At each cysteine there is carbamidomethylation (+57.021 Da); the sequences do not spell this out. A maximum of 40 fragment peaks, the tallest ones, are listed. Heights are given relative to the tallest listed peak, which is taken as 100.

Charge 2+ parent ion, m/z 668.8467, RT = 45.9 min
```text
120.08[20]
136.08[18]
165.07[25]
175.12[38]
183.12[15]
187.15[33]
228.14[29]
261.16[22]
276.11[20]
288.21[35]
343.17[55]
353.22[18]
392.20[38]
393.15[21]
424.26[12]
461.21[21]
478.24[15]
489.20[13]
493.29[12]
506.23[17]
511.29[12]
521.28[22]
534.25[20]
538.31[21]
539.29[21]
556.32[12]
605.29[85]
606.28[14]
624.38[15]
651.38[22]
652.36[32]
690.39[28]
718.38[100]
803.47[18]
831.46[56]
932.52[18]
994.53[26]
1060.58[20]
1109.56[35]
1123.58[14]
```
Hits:
- LNDYLIANNMR (confident, 99%)
Mass error: +13.7 ppm | Intensity explained: 49% | Protein match: Uncharacterized protein (CNY62_02905, A0A291BW23) | Neutral mass: 1335.679 Da
Explained peaks:
```text
120.08[20] <?>
136.08[18] <Y immonium>
165.07[25] <?>
175.12[38] <y1>
183.12[15] <?>
187.15[33] <?>
228.14[29] <b2>
261.16[22] <?>
276.11[20] <?>
288.21[35] <?>
343.17[55] <b3>
353.22[18] <?>
392.20[38] <?>
393.15[21] <int(NDY)>
424.26[12] <?>
461.21[21] <?>
478.24[15] <a4>
489.20[13] <b4-NH3>
493.29[12] <?>
506.23[17] <b4>
511.29[12] <?>
521.28[22] <?>
534.25[20] <y4>
538.31[21] <?>
539.29[21] <?>
556.32[12] <?>
605.29[85] <y5>
606.28[14] <?>
624.38[15] <?>
651.38[22] <?>
652.36[32] <?>
690.39[28] <?>
718.38[100] <y6>
803.47[18] <?>
831.46[56] <y7>
932.52[18] <?>
994.53[26] <y8>
1060.58[20] <?>
1109.56[35] <y9>
1123.58[14] <?>
```

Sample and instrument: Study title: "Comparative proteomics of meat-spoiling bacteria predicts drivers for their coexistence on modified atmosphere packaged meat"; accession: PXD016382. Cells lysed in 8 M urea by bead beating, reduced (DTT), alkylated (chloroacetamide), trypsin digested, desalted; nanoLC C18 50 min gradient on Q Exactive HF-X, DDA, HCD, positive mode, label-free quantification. Sample details: material: bacterial cells; medium: meat simulation medium; time: exponential growth phase. The sample was digested using trypsin. Peptides were fragmented with HCD and the spectra were recorded on Q Exactive HF-X.